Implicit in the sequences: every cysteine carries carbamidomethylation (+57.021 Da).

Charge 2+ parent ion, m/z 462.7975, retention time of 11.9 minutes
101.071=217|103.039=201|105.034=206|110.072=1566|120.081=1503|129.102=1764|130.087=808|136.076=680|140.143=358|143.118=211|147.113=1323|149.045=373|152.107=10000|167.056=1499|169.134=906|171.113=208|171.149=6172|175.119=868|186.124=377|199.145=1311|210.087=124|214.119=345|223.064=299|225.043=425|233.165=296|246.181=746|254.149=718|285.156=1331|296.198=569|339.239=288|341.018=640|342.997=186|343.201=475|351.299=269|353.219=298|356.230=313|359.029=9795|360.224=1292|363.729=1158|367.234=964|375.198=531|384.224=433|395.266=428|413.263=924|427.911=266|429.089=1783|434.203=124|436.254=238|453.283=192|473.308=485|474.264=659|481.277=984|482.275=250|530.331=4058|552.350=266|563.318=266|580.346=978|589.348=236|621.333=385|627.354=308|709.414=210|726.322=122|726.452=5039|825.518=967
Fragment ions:
y1 147.11
y2 246.18
y3 360.22
y4 473.31
y5 530.33
y6 726.45
y6++ 363.73
y7 825.52
y7++ 413.26
b2 199.15
b3 395.27
y1-H2O 129.10
y1-NH3 130.09
y3-NH3 343.20
a2 171.15
int. GIN 285.16
int. VK(cr)G 353.22
int. K(cr)GI 367.23
int. GINV 384.22
int. K(cr)GIN 481.28
Best match: VVK(cr)GINVK (very high)
PTMs: crotonylation on K3; Formula: C43H77N11O11; Calculated monoisotopic mass: 923.5804 Da; Precursor mass error: +0.0 ppm; Intensity explained: 43%; Species: Escherichia coli; Residues whose order the peaks leave open: none

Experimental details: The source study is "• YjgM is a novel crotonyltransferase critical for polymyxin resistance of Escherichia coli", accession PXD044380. The sample was prepared from Escherichia coli. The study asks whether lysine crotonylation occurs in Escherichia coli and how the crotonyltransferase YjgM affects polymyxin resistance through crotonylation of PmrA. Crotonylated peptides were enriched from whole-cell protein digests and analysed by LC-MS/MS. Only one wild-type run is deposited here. Recorded for this sample: material: whole-cell protein; genotype: wild type; extract: crotonyl-lysine peptide enrichment. Proteolysis was carried out with trypsin. Fragmentation: HCD; instrument: Q Exactive.